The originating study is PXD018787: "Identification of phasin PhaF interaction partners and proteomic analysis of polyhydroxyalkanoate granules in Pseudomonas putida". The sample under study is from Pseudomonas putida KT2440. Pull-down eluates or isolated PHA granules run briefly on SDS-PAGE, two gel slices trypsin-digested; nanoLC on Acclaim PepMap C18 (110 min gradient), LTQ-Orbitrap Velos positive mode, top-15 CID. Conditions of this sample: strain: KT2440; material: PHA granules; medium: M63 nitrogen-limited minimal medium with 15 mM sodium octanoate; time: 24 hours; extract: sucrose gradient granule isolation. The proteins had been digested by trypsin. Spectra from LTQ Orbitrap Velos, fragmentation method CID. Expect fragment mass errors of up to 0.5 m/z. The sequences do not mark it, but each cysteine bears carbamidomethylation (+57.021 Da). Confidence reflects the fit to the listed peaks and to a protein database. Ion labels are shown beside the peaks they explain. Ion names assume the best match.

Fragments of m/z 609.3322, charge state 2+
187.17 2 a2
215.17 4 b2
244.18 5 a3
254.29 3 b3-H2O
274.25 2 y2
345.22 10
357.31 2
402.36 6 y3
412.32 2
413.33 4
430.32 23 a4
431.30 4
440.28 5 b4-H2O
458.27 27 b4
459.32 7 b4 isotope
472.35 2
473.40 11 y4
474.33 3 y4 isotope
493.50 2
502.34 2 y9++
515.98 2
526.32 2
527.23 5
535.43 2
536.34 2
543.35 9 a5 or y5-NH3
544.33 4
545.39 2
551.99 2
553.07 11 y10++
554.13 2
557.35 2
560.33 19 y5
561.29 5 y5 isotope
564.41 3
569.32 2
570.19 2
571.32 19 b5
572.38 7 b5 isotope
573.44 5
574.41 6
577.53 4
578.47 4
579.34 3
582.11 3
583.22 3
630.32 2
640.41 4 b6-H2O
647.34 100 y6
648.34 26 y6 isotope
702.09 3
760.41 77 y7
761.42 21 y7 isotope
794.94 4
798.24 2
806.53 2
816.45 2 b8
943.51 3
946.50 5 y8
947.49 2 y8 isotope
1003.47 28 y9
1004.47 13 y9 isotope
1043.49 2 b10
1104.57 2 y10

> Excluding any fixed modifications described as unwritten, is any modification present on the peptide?
No, none.

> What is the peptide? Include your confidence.
ITGWISSAQVR
P(correct): 0.99
Next best: none close

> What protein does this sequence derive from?
Glycosyl transferase, group 1 family protein (PP_3139, Q88I62), residues 282 to 292.

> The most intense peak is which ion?
The ion y6 accounts for m/z 647.34: the last 6 residues (SSAQVR), charge 1+.